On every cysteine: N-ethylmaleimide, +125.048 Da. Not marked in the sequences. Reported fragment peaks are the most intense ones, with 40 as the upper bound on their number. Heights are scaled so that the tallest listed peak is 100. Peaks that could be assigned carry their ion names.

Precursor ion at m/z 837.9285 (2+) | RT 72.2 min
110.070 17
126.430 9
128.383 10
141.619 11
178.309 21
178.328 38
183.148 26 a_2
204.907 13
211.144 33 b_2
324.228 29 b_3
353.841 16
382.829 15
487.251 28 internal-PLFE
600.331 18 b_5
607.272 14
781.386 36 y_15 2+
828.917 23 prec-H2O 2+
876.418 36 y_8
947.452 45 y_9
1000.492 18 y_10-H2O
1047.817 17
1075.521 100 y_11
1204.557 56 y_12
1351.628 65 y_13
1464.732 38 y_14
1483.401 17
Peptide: LPLFEGAATSEVGMPR - 90%
Modifications: none
Formula: C74H119N19O23S
Theoretical neutral mass: 1673.8447 Da
Mass error: -1.3 ppm
Intensity explained: 74%
Cleavages seen: 7 of 15
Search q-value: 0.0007
Stretches of unproven order: G6-A7, T9-R16

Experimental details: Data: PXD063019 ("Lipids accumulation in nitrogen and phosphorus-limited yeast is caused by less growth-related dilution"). Organisms in this study: Yarrowia lipolytica and Rhodotorula toruloides. The sample: strain: IFO0880; material: cells; method: label-free data-dependent acquisition, Orbitrap Fusion Lumos. Enzyme used for proteolysis: trypsin. Fragmentation technique: HCD.